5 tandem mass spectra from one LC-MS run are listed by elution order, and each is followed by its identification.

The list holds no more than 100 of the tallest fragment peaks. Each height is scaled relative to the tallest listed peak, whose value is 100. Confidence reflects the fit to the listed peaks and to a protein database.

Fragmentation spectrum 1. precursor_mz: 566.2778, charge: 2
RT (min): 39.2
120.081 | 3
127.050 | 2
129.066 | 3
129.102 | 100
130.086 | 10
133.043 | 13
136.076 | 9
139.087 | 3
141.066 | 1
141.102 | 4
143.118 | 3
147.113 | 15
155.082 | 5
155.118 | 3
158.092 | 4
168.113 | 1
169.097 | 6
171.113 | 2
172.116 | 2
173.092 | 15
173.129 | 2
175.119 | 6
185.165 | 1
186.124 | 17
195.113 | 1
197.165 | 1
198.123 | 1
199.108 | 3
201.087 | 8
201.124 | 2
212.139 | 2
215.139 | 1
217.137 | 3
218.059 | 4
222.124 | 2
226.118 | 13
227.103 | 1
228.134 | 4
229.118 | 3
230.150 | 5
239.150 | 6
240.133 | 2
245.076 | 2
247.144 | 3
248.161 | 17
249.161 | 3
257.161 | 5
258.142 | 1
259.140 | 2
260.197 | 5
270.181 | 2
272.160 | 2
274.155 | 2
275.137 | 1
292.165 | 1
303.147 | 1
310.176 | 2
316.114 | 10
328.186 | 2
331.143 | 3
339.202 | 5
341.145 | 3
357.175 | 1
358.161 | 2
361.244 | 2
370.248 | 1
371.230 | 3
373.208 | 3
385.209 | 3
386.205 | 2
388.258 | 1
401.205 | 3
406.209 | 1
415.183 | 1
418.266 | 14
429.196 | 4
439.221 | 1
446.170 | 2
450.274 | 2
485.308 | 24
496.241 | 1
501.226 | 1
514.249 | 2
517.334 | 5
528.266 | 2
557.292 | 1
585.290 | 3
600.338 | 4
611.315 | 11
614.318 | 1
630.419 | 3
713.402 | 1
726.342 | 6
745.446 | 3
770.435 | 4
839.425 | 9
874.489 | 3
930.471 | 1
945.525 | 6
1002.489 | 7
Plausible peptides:
#1 AEC[Carbamidomethyl]GIDPQLK with an M+1 precursor [90%]
Ions assigned:
m/z 129.102: y1-H2O
m/z 130.086: y1-NH3
m/z 133.043: Imm-C(cam)
m/z 147.113: y1
m/z 173.092: a2
m/z 201.087: b2
m/z 260.197: y2
m/z 370.248: y3-H2O
m/z 371.230: y3-NH3
m/z 388.258: y3
m/z 485.308: y4
m/z 600.338: y5
m/z 770.435: y7
m/z 930.471: y8

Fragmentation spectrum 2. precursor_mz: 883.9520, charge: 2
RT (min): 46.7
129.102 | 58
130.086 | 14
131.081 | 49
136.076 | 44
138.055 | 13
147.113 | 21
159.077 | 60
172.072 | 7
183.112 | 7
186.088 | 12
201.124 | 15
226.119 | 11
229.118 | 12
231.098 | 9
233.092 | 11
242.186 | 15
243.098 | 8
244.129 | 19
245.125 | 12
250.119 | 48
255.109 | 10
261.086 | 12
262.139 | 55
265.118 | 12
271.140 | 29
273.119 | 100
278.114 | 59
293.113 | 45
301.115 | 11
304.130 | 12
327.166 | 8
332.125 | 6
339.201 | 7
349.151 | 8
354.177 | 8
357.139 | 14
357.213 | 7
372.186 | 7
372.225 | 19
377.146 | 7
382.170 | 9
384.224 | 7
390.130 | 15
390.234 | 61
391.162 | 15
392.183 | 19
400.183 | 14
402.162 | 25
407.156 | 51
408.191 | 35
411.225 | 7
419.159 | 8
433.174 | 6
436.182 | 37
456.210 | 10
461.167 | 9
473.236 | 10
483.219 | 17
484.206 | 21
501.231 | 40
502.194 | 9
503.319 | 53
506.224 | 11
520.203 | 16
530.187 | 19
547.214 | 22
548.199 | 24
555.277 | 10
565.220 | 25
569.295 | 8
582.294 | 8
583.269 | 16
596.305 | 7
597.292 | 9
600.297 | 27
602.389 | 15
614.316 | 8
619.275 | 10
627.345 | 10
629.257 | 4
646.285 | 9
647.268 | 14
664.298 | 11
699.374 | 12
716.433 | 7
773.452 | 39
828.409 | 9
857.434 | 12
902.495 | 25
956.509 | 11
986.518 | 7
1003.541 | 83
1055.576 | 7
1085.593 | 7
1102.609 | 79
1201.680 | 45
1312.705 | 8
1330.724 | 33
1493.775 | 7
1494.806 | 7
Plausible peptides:
#1 SANYEVVTEGNVIKDK with an M+1 precursor [99%]
Ions assigned:
m/z 129.102: y1-H2O
m/z 130.086: y1-NH3
m/z 131.081: a2
m/z 136.076: Imm-Y
m/z 147.113: y1
m/z 159.077: b2
m/z 172.072: internal GN
m/z 183.112: internal VT-H2O
m/z 186.088: internal AN
m/z 201.124: internal VT
m/z 229.118: internal EV
m/z 231.098: internal TE
m/z 242.186: internal IK
m/z 244.129: y2-H2O
m/z 245.125: a3
m/z 250.119: internal NY-CO
m/z 255.109: b3-H2O
m/z 262.139: y2
m/z 265.118: internal YE-CO
m/z 271.140: internal GNV
m/z 273.119: b3
m/z 278.114: internal NY
m/z 293.113: internal YE
m/z 301.115: internal EGN
m/z 349.151: internal ANY
m/z 357.213: internal IKD
m/z 372.225: y3-H2O
m/z 384.224: internal GNVI
m/z 390.234: y3
m/z 392.183: internal YEV
m/z 400.183: internal EGNV
m/z 402.162: internal TEGN
m/z 407.156: internal NYE
m/z 419.159: b4-NH3
m/z 436.182: b4
m/z 503.319: y4
m/z 506.224: internal NYEV
m/z 547.214: b5-H2O
m/z 548.199: b5-NH3
m/z 565.220: b5
m/z 602.389: y5
m/z 646.285: b6-H2O
m/z 647.268: b6-NH3
m/z 664.298: b6
m/z 716.433: y6
m/z 773.452: y7
m/z 902.495: y8
m/z 986.518: y9-NH3
m/z 1003.541: y9
m/z 1085.593: y10-NH3
m/z 1102.609: y10
m/z 1201.680: y11
m/z 1312.705: y12-H2O
m/z 1330.724: y12
m/z 1493.775: y13

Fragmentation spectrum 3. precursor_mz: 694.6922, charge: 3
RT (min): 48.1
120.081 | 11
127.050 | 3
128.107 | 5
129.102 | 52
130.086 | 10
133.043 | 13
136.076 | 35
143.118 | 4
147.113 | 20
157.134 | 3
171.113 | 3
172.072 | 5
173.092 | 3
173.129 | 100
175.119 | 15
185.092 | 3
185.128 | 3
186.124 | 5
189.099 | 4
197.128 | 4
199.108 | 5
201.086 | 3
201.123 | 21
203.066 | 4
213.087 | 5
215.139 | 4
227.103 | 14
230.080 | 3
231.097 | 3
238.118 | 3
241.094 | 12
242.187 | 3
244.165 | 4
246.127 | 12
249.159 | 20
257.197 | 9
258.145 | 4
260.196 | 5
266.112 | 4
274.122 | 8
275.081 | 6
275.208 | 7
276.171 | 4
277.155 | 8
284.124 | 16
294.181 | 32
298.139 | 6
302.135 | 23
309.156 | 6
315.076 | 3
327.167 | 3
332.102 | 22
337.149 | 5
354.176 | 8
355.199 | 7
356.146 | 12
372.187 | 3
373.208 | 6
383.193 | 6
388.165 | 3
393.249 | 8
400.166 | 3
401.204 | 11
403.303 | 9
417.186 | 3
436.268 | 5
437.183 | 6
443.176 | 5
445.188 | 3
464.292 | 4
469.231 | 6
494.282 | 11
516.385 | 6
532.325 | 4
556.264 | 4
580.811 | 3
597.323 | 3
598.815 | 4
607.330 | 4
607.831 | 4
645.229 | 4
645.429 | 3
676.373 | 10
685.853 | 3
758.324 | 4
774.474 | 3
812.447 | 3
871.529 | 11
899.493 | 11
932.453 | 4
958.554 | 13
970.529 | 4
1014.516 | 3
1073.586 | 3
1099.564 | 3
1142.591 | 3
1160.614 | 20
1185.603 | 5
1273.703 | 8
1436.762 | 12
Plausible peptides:
#1 SLGNC[Carbamidomethyl]IYISDSPEEIKKK with an M+1 precursor [99%]
Ions assigned:
m/z 129.102: y1-H2O
m/z 130.086: y1-NH3
m/z 133.043: Imm-C(cam)
m/z 136.076: Imm-Y
m/z 147.113: y1
m/z 173.129: a2
m/z 201.123: b2
m/z 257.197: y2-H2O
m/z 258.145: b3
m/z 275.208: y2
m/z 332.102: internal GNC[Carbamidomethyl]
m/z 354.176: b4-H2O
m/z 356.146: internal PEE
m/z 372.187: b4
m/z 388.165: internal NC[Carbamidomethyl]I
m/z 403.303: y3
m/z 436.268: y7(2+)
m/z 437.183: internal C[Carbamidomethyl]IY
m/z 443.176: internal SPEE
m/z 445.188: internal LGNC[Carbamidomethyl]
m/z 469.231: internal PEEI
m/z 516.385: y4
m/z 580.811: y10(2+)
m/z 597.323: internal PEEIK
m/z 645.429: y5
m/z 774.474: y6
m/z 871.529: y7
m/z 932.453: y16-NH3(2+)
m/z 958.554: y8
m/z 1073.586: y9
m/z 1142.591: y10-H2O
m/z 1160.614: y10
m/z 1273.703: y11
m/z 1436.762: y12

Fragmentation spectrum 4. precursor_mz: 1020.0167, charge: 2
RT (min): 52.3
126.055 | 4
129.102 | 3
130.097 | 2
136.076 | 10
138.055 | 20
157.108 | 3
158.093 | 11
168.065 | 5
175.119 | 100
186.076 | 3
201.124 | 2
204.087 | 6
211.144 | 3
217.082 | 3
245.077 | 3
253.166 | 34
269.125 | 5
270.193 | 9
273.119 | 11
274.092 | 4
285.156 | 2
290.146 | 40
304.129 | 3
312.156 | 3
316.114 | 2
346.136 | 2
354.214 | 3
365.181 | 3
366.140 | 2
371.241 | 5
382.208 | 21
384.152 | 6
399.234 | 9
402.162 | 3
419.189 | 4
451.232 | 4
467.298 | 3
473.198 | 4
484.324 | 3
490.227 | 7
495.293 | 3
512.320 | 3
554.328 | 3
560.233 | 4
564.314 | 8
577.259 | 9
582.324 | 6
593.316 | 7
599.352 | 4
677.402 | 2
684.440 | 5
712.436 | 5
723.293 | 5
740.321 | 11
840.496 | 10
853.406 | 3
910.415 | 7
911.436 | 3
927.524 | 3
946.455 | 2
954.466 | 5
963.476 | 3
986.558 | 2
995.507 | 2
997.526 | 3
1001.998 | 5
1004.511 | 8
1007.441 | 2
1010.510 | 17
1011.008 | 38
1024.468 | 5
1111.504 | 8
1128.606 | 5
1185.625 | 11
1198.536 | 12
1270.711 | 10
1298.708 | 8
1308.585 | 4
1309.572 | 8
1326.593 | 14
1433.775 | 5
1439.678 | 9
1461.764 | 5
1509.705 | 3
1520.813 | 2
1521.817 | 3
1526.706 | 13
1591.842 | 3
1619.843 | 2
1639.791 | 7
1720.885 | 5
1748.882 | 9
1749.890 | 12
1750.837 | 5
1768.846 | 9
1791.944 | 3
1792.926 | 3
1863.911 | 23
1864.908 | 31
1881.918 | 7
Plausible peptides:
#1 IRELSIQSSNGIYSAEDR with an M+1 precursor [99%]
Ions assigned:
m/z 136.076: Imm-Y
m/z 157.108: y1-H2O
m/z 158.093: y1-NH3
m/z 175.119: y1
m/z 201.124: internal LS
m/z 217.082: internal ED-CO
m/z 245.077: internal ED
m/z 253.166: b2-NH3
m/z 270.193: b2
m/z 273.119: y2-NH3
m/z 285.156: internal NGI
m/z 290.146: y2
m/z 316.114: internal AED
m/z 346.136: internal SSNG
m/z 371.241: a3
m/z 382.208: b3-NH3
m/z 399.234: b3
m/z 402.162: y3-NH3
m/z 419.189: y3
m/z 473.198: y4-NH3
m/z 484.324: a4
m/z 490.227: y4
m/z 495.293: b4-NH3
m/z 512.320: b4
m/z 560.233: y5-NH3
m/z 577.259: y5
m/z 582.324: b5-NH3
m/z 593.316: b11(2+)
m/z 599.352: b5
m/z 684.440: a6
m/z 712.436: b6
m/z 723.293: y6-NH3
m/z 740.321: y6
m/z 840.496: b7
m/z 853.406: y7
m/z 927.524: b8
m/z 954.466: y17-NH3(2+)
m/z 997.526: b9-NH3
m/z 1007.441: y9-NH3
m/z 1010.510: p-H2O(2+)
m/z 1011.008: p-NH3(2+)
m/z 1024.468: y9
m/z 1111.504: y10
m/z 1128.606: b10
m/z 1185.625: b11
m/z 1198.536: y11
m/z 1270.711: a12
m/z 1298.708: b12
m/z 1308.585: y12-H2O
m/z 1309.572: y12-NH3
m/z 1326.593: y12
m/z 1433.775: a13
m/z 1439.678: y13
m/z 1461.764: b13
m/z 1526.706: y14
m/z 1591.842: a15
m/z 1619.843: b15
m/z 1639.791: y15
m/z 1720.885: a16
m/z 1748.882: b16
m/z 1749.890: b16+i
m/z 1750.837: y16-H2O
m/z 1768.846: y16
m/z 1863.911: b17
m/z 1864.908: b17+i

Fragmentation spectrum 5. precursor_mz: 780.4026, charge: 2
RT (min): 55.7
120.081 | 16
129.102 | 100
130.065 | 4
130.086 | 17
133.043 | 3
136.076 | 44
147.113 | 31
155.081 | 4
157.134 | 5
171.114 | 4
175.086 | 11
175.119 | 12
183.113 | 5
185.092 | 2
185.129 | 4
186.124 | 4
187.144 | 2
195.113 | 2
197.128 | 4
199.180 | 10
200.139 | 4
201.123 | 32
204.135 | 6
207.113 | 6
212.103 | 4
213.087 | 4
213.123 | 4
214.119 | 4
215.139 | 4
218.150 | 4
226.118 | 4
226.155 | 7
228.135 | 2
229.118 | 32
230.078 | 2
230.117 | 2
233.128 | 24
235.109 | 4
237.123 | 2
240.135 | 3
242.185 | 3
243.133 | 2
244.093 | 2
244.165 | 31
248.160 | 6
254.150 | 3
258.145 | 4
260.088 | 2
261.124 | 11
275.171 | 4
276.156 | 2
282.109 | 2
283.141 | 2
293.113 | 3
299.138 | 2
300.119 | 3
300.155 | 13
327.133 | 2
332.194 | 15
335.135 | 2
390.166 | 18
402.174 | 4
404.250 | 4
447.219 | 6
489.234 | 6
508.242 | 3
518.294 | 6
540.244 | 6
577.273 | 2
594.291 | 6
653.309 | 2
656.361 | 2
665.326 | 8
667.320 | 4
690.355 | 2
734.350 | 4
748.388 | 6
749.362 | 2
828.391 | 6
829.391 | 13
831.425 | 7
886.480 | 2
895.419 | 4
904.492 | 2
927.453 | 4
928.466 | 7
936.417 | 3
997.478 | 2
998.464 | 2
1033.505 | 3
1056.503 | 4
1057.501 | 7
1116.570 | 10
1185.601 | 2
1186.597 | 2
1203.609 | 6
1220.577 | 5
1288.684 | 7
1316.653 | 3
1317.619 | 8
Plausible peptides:
#1 LKPYEVYAFDGGAK with an M+2 precursor [99%]
Ions assigned:
m/z 120.081: Imm-F
m/z 129.102: y1-H2O
m/z 130.086: y1-NH3
m/z 136.076: Imm-Y
m/z 147.113: y1
m/z 200.139: y2-H2O
m/z 201.123: y2-NH3
m/z 218.150: y2
m/z 230.078: internal DGG
m/z 242.185: b2
m/z 258.145: y3-NH3
m/z 275.171: y3
m/z 332.194: y4
m/z 390.166: internal PYE
m/z 447.219: y5
m/z 489.234: internal PYEV
m/z 594.291: y6
m/z 665.326: y7
m/z 828.391: y8
m/z 829.391: y8+i
m/z 927.453: y9
m/z 1056.503: y10
m/z 1057.501: y10+i

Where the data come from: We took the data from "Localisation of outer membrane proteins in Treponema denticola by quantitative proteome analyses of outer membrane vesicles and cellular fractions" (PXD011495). The sample was prepared from Treponema denticola ATCC 35405. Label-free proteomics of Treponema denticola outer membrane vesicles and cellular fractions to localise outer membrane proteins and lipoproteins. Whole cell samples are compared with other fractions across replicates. Recorded for this sample: strain: ATCC 35405. The proteins had been digested by trypsin. Measurements were performed with Q Exactive as the instrument.